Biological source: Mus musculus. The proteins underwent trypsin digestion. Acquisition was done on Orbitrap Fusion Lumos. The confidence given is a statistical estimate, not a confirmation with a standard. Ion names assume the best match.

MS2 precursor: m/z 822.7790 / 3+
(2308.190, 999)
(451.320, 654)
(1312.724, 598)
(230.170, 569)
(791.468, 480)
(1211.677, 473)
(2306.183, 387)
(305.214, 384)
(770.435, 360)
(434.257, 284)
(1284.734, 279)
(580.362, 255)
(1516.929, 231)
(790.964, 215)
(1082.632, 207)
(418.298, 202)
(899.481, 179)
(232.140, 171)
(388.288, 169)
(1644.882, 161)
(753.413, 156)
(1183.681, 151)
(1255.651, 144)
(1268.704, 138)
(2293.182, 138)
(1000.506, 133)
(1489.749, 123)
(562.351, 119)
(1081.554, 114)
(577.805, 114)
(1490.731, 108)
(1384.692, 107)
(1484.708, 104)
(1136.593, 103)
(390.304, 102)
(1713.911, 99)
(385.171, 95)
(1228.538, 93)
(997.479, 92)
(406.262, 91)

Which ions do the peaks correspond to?
451.320 (y1+ +K[TMTpro]) | 580.362 (y2+ +E) | 770.435 (y3+ +W[Trp->Kynurenin]) | 899.481 (y4+ +E) | 577.805 (y7++ +PGT) | 1255.651 (y8+ +T) | 1384.692 (y9+ +E) | 434.257 (b1+ +[TMTpro]-E) | 1082.632 (b4+ +SK[TMTpro]E) | 1211.677 (b5+ +E) | 1312.724 (b6+ +T) | 562.351 (y2-H2O+) | 753.413 (y3-NH3+) | 1136.593 (y7-H2O+) | 406.262 (a1+) | 1183.681 (a5+) | 1284.734 (a6+) | 385.171 (internal-ETPG) | 305.214 (cleaved tag)

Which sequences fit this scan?
#1 [TMTpro]-ESK[TMTpro]EETPGTEW[Trp->Kynurenin]EK[TMTpro], good, 90%